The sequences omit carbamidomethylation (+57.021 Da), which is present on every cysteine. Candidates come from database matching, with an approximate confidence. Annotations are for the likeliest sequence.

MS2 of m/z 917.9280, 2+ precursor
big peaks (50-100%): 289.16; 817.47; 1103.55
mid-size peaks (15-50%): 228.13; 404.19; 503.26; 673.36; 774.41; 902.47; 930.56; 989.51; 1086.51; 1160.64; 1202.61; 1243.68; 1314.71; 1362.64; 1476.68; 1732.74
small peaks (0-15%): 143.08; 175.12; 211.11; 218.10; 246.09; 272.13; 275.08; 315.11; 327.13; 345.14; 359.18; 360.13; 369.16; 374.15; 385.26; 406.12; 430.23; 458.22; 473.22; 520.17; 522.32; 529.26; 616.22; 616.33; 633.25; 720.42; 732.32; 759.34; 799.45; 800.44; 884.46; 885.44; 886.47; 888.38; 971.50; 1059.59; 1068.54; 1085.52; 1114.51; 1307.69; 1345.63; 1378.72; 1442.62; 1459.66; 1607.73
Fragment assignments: 175.12 = y1 | 289.16 = y2 | 404.19 = y3 | 503.26 = y4 | 616.33 = y5 | 673.36 = y6 | 774.41 = y7 | 902.47 = y8 | 989.51 = y9 | 1103.55 = y10 | 1202.61 = y11 | 1362.64 = y12 | 1476.68 = y13 | 1607.73 = y14 | 228.13 = b2 | 359.18 = b3 | 473.22 = b4 | 633.25 = b5 | 732.32 = b6 | 272.13 = y2-NH3 | 884.46 = y8-H2O | 885.44 = y8-NH3 | 971.50 = y9-H2O | 1085.52 = y10-H2O | 1086.51 = y10-NH3 | 1345.63 = y12-NH3 | 1459.66 = y13-NH3 | 211.11 = b2-NH3 | 616.22 = b5-NH3 | 218.10 = NM-CO internal | 246.09 = NM internal | 275.08 = NC internal | 360.13 = NMN internal | 374.15 = NCV internal | 406.12 = MNC internal | 520.17 = NMNC internal
Proposed peptides:
  INMNCVNSQTGLVDNR	99%
Modified residues: only the fixed ones; Molecular formula: C72H123N25O27S2; Intensity explained: 65%; Cleavages seen: 14 of 15; Order taken from the database: I1-N2

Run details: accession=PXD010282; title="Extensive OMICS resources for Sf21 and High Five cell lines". Species in the dataset: Spodoptera frugiperda and Trichoplusia ni. Experimental condition: strain: High Five; material: cells; extract: tryptic peptides, high pH reversed-phase prefractionated; method: MaxQuant Andromeda peak list, HCD FTMS. The digest was prepared with trypsin. Multiply charged fragments may be listed at their singly charged m/z, since the data were charge-deconvoluted.